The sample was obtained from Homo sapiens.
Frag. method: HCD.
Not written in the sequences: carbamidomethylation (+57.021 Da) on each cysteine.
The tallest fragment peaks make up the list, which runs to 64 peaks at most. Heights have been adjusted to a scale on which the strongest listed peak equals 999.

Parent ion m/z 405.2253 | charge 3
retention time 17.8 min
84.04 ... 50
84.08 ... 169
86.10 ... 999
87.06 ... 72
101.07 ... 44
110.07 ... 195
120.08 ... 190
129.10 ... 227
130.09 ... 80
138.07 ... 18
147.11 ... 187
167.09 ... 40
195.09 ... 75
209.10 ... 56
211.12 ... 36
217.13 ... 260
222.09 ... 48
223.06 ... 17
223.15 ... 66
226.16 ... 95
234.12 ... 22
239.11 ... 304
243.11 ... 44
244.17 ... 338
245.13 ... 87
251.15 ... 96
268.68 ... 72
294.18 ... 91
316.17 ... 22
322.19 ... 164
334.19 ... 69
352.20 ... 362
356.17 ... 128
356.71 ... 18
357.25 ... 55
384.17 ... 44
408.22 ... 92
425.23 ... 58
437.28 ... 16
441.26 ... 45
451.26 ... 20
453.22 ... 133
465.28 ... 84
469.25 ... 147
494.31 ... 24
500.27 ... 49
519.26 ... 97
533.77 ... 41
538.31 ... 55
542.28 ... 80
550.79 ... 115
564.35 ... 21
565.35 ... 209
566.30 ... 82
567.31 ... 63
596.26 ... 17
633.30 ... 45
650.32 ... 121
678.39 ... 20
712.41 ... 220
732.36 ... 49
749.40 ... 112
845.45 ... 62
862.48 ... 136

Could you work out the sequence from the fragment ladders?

At charge 3+, a precursor m/z of 405.2253 gives a neutral mass of 1212.654 Da.

y ladder from the C-terminus, baseline water + proton = 19.018:
y1 147.11: +128.09 = K
y2 294.18: +147.07 = F
y3 408.22: +114.04 = N
y5 650.32: +242.10 = a gap that fits N + Q (order open)
y6 749.40: +99.08 = V
y7 862.48: +113.08 = L/I
Between the last y ion and the whole peptide (MH+): 351.18 = residues left unassigned

b series, read from the N-terminus, beginning at a proton (1.007):
b? 352.20: +351.19 = residues left unassigned
b? 465.28: +113.08 = L/I
b? 564.35: +99.07 = V
b? 678.39: +114.04 = N

From b 678.39, y 408.22 and the neutral mass: 128.06 = Q

Result: <351.19>LVNQNFK, incomplete where a mass is shown. Leu and Ile weigh the same, so both are written L.

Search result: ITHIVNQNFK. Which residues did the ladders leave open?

351.19: ITH, 351.191 by calculation
Calculated mass 1212.662 Da; observed 1212.654 Da.

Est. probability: 90%
Ions assigned:
- y1, 147.11
- y2, 294.18
- y3, 408.22
- y5, 650.32
- y6, 749.40
- y7, 862.48
- y8 2+, 500.27
- y9 2+, 550.79
- b3, 352.20
- b4, 465.28
- b5, 564.35
- b6, 678.39
- y1-H2O, 129.10
- y1-NH3, 130.09
- y4-NH3, 519.26
- y5-NH3, 633.30
- y6-NH3, 732.36
- y7-NH3, 845.45
- y9-NH3 2+, 542.28
- b3-H2O, 334.19
- a4, 437.28
- TH-CO internal, 211.12
- HI-CO internal, 223.15
- TH internal, 239.11
- NQ internal, 243.11
- HI internal, 251.15
- THIV internal, 451.26
- Imm-Q-NH3, 84.04
- Imm-K-NH3, 84.08
- Imm-L/I, 86.10
- Imm-N, 87.06
- Imm-Q, 101.07
- Imm-H, 110.07
- Imm-F, 120.08